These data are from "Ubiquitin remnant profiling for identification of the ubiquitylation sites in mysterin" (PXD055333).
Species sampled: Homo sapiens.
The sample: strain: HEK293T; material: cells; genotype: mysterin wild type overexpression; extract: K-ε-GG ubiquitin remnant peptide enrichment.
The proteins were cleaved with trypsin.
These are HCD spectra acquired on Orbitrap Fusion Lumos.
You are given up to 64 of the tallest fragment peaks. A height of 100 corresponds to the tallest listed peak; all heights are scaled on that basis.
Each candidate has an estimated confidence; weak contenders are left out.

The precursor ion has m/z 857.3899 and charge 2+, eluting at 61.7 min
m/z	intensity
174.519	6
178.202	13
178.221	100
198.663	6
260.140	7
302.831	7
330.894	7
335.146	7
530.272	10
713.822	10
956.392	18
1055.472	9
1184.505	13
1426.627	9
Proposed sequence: TWK(gg)EVC(cam)FAC(cam)VDGK (confidence 0.90)
Modifications: a diglycine remnant of ubiquitin on K3, carbamidomethylation on C6 and carbamidomethylation on C9
Chemical formula: C74H112N20O23S2
Calculated monoisotopic mass: 1712.7651 Da
Precursor error: +0.1 ppm
Backbone bonds with an ion: 4 of 12
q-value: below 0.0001
Taxon: Homo sapiens
Measured neutral mass: 1712.765 Da
Marked peaks: y8 = 956.392, y9 +V = 1055.472, y10 +E = 1184.505, y11 +K(gg) = 1426.627, y11 2+ = 713.822, b3 +TWK(gg) = 530.272, a2 = 260.140